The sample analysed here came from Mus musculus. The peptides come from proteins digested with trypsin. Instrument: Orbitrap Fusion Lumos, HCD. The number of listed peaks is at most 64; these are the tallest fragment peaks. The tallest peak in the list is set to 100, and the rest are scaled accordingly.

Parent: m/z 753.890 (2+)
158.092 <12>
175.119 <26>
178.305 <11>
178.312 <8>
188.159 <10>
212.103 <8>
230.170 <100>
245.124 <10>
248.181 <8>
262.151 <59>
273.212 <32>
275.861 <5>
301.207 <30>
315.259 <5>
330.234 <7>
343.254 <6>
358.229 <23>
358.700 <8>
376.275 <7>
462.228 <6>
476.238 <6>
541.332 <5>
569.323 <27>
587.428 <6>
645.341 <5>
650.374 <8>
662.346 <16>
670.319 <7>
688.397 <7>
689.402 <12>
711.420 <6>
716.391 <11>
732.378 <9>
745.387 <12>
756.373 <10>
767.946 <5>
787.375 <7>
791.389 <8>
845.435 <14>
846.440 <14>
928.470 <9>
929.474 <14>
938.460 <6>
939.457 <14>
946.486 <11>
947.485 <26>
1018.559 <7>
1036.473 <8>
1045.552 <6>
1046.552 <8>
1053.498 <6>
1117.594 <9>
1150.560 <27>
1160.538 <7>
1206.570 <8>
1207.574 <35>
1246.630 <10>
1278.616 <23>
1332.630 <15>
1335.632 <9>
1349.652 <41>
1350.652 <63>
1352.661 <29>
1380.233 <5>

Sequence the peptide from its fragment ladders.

Charge 2+ and m/z 753.890 put the neutral mass of the precursor at 1505.765 Da.

Reading from the C-terminal end, the y series starts at water plus a proton (19.018):
y1 175.119: +156.101 = R
y2 262.151: +87.032 = S
y4 462.228: +200.077 = a gap that could be A + E
y6 662.346: +200.118 = a gap that could be L/I + S, or T + V
y7 791.389: +129.043 = E
y8 938.460: +147.071 = F
y(n) 1206.570: +268.110 = a gap that could be H + M
Step from the final y ion to the whole peptide (MH+): 300.20 = A with the terminal +229.16

b fragments, read from the N-terminus, starting with one proton (1.007):
b1 301.207: +300.200 = A with the terminal +229.16
b2 358.229: +57.022 = G
b4 569.323: +211.094 = a gap that could be N + P
b5 716.391: +147.068 = F
b6 845.435: +129.044 = E
b7 946.486: +101.051 = T
b8 1045.552: +99.066 = V

These singly charged ions give only part of the sequence: (tmt)-AG<gap 211.094>FETV<gap 200.077>SR.

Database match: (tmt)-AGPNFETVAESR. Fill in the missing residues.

PN accounts for the 211.094 gap (calc. 211.096).
AE accounts for the 200.077 gap (calc. 200.080).
Whole peptide: calculated 1505.768 Da, measured 1505.765.

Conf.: secure
What each peak is: 158.092 (y(1)-NH3) | 175.119 (y(1)) | 230.170 (intact tag) | 245.124 (y(2)-NH3) | 262.151 (y(2)) | 273.212 (a(1)) | 301.207 (b(1)) | 330.234 (a(2)) | 358.229 (b(2)) | 462.228 (y(4)) | 541.332 (a(4)) | 569.323 (b(4)) | 662.346 (y(6)) | 688.397 (a(5)) | 716.391 (b(5)) | 791.389 (y(7)) | 845.435 (b(6)) | 846.440 (b(6) 13C) | 928.470 (b(7)-H2O) | 938.460 (y(8)) | 946.486 (b(7)) | 1045.552 (b(8)) | 1206.570 (y(11))